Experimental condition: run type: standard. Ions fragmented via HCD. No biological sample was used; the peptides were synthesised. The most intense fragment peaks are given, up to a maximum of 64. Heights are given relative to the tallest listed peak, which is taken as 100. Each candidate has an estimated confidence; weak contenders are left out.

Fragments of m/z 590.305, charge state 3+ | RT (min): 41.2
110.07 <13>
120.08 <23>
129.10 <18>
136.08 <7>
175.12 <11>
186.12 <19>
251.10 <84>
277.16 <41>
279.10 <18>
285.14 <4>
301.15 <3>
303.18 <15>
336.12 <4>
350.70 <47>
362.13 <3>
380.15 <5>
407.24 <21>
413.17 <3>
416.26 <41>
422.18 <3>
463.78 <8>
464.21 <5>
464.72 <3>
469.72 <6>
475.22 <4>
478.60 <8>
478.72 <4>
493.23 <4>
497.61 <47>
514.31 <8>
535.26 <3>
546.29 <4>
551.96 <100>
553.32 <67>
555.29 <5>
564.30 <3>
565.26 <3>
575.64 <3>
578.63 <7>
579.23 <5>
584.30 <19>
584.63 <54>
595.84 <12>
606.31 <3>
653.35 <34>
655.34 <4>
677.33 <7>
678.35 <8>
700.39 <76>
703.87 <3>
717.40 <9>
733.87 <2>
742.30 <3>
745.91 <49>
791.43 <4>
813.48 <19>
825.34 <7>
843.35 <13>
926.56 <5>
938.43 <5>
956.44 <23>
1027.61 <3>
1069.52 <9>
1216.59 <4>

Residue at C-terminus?
R = arginine.

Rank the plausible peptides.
{"DYGKDYTLIFHLQR": "99%"}

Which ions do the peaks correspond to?
110.07: immonium H, 120.08: immonium F, 136.08: immonium Y, 175.12: y1, 186.12: GK internal, 251.10: a2, 277.16: y4++, 279.10: b2, 285.14: FH internal, 301.15: GKD internal, 303.18: y2, 336.12: b3, 350.70: y5++, 362.13: DYT-H2O internal, 380.15: DYT internal, 407.24: y6++, 413.17: b7-H2O++, 416.26: y3, 422.18: b7++, 463.78: y7++, 464.21: b4, 469.72: b8-H2O++, 478.60: y11+++, 478.72: b8++, 493.23: DYTL internal, 497.61: y12+++, 514.31: y8++, 535.26: b9++, 551.96: y13+++, 553.32: y4, 584.30: p-H2O+++, 584.63: p-NH3+++, 595.84: y9++, 653.35: y10++, 677.33: b11++, 700.39: y5, 717.40: y11++, 733.87: b12++, 745.91: y12++, 813.48: y6, 825.34: b7-H2O, 843.35: b7, 926.56: y7, 938.43: b8-H2O, 956.44: b8, 1027.61: y8, 1069.52: b9, 1216.59: b10